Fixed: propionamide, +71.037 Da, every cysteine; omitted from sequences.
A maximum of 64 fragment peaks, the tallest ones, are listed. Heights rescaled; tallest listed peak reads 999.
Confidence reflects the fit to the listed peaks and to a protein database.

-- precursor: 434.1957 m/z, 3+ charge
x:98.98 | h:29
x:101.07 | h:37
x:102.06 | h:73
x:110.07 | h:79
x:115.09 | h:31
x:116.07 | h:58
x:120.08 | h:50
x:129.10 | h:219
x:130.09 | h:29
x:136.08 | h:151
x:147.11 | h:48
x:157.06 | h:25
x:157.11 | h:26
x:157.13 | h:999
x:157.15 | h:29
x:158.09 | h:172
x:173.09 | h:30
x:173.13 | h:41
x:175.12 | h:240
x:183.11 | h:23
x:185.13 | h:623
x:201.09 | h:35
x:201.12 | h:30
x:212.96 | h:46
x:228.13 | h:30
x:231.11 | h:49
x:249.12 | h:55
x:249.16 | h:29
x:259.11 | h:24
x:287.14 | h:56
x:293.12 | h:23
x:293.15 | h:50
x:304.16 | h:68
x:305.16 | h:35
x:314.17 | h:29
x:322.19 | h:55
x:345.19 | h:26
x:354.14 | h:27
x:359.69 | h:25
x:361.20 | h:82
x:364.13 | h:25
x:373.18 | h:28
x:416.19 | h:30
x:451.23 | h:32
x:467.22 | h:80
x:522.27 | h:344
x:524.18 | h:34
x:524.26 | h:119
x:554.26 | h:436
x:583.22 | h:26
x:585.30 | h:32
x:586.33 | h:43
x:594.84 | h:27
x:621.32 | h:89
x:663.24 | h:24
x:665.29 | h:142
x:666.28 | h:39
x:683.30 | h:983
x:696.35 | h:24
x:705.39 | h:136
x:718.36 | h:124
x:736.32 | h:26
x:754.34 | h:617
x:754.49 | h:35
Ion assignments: y1 (175.12); y2 (361.20); y3 (524.26); y4 (621.32); y5 (718.36); y5^2 (359.69); b5 (583.22); y1-17 (158.09); b6-17 (663.24); immonium E (102.06); immonium H (110.07); immonium Y (136.08)
Assignment: NSEHDPPYWR
Match confidence: very high
Competing matches: -
Modifications: none | Calculated mass: 1299.5632 Da | Share of listed intensity explained: 17% | Cleavages seen: 5 of 9 | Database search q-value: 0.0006 | Measured neutral mass: 1299.565 Da

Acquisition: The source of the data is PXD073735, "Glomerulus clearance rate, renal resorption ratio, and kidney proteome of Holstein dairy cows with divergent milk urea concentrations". The sample originates from Bos taurus. Sample conditions: strain: German Holstein; material: kidney cortex and medulla; medium: total mixed ration, 15% crude protein. The proteins were cleaved with trypsin. Measured on Q Exactive HF.